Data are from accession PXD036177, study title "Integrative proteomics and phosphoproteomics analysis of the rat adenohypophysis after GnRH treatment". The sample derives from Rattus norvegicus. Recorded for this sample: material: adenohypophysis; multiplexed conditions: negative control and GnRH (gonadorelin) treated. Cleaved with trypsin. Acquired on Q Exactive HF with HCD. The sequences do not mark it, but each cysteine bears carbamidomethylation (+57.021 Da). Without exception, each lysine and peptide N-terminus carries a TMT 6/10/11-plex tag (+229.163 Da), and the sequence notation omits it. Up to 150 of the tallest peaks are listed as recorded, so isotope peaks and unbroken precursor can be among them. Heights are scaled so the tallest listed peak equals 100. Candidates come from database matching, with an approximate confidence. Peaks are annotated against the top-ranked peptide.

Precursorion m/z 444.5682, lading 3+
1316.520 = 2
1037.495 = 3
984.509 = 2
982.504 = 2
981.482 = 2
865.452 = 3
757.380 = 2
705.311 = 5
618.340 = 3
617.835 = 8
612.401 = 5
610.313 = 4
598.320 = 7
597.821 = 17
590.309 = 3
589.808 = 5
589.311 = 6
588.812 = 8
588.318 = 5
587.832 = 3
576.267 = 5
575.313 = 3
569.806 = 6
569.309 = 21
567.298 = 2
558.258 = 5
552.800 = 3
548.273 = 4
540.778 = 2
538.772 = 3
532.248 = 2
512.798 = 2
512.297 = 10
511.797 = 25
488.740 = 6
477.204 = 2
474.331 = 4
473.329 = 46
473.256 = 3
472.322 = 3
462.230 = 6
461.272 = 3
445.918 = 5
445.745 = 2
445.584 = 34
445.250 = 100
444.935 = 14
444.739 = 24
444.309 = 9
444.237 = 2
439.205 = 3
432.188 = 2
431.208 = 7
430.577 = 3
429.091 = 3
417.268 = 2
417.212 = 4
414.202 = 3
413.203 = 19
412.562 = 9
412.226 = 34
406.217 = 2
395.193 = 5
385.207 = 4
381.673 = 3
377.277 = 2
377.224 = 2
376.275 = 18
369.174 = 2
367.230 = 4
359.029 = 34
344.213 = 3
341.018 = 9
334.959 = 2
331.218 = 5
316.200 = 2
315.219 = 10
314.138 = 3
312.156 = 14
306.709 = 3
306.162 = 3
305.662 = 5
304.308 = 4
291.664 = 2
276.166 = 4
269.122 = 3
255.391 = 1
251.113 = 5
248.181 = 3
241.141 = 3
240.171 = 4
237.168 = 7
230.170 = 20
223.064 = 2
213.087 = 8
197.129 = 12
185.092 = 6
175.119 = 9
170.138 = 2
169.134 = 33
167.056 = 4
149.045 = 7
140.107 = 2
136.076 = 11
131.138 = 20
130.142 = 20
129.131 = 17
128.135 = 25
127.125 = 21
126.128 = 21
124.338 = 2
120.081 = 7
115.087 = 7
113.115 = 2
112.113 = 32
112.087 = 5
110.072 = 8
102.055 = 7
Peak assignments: 175.12: y1 +R, 276.17: y2 +T, 462.23: y4 +GE, 575.31: y5 +I, 367.23: b1 +H, 241.14: b2^2+ +N, 610.31: b3 +E, 305.66: b3^2+, 757.38: b4 +F, 417.21: y7-H2O^2+, 102.06: immonium E, 110.07: immonium H, 112.09: immonium R-NH3, 120.08: immonium F, 230.17: tag ion, 126.13: reporter, 127.13: reporter, 128.14: reporter, 129.13: reporter, 130.14: reporter, 131.14: reporter, 306.16: b3^2+ M+1
Possible identities:
* HNEFIGETR (highly likely, 90%)
Mods: only the fixed ones | Monoisotopic mass: 1330.6833 Da | Error: -0.4 ppm | Intensity explained: 21% | Cleavages seen: 7 of 8 | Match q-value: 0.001 | Observed mass: 1330.683 Da | Residues the ladder does not order: G6-E7